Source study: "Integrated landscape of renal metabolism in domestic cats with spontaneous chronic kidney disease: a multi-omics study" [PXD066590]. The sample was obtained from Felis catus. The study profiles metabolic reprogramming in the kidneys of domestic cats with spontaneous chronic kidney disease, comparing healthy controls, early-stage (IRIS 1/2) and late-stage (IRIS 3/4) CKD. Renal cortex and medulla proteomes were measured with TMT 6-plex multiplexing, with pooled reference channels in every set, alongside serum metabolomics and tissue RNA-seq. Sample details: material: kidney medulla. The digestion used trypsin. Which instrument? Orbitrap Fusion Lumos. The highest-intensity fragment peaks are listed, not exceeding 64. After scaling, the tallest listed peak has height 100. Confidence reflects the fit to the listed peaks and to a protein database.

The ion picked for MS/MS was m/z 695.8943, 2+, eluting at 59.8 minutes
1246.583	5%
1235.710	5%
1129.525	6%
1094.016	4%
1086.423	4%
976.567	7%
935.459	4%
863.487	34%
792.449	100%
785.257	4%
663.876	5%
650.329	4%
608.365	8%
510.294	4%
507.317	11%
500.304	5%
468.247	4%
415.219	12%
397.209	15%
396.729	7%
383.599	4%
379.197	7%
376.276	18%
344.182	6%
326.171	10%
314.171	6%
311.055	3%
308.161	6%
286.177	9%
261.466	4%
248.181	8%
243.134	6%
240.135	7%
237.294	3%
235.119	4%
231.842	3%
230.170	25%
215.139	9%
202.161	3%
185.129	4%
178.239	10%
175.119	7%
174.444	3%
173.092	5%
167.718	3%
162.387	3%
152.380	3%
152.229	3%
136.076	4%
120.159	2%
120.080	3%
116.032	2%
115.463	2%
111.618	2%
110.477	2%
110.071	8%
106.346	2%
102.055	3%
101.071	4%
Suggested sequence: EITALAPSTMK[TMT6plex]
Match probability: 0.99
Mods: a TMT 6/10/11-plex tag on K11; Calculated mass: 1389.7740 Da; Explained intensity: 63%; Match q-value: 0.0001; Neutral mass: 1389.774 Da; Order taken from the database: E1-I2, P7-S8
Fragment matches: 376.276 is y1, 507.317 is y2, 608.365 is y3, 792.449 is y5, 396.729 is y5^2+, 863.487 is y6, 976.567 is y7, 243.134 is b2, 344.182 is b3, 415.219 is b4, 326.171 is b3-H2O, 397.209 is b4-H2O, 510.294 is b5-H2O, 102.055 is a1, 215.139 is a2, 173.092 is int. TA, 185.129 is int. AL, 286.177 is int. ITA, 230.170 is whole tag